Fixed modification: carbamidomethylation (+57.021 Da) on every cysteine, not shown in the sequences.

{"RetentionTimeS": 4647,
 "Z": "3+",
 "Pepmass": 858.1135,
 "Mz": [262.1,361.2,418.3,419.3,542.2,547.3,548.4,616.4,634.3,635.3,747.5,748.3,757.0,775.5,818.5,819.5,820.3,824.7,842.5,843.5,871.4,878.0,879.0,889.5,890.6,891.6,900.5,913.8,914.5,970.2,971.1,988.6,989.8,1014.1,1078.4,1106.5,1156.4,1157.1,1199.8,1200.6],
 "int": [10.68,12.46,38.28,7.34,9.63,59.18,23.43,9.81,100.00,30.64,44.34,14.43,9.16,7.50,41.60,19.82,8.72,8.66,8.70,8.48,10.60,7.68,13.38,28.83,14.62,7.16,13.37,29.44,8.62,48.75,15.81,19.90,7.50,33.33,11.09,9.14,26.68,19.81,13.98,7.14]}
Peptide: TKEPGSNGEPLFLDVVAALSEGVSR - very likely, 90%
Modifications: none; Monoisotopic mass: 2571.3180 Da; Share of listed intensity explained: 81%; Cleavages seen: 12 of 24; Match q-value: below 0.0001; Observed mass: 2571.319 Da
Interpreted peaks: 262.1 y2, 361.2 y3, 418.3 y4, 419.3 y4 13C, 547.3 y5, 548.4 y5 13C, 616.4 y6-H2O, 634.3 y6, 635.3 y6 13C, 747.5 y7, 748.3 y7 13C, 818.5 y8, 819.5 y8 13C, 824.7 y24^3, 842.5 b16^2, 878.0 b17^2, 889.5 y9, 890.6 y9 13C, 900.5 b9, 913.8 b18^2, 970.2 b19^2, 988.6 y10, 989.8 y10 13C, 1078.4 b21^2, 1106.5 b22^2, 1156.4 b23^2, 1199.8 b24^2

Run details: Organism of origin: Cutibacterium granulosum DSM 20700. Digestion protease: trypsin. Spectra were recorded on Orbitrap Fusion Lumos using CID fragmentation. The fragment scans are low resolution (about ±0.5 m/z).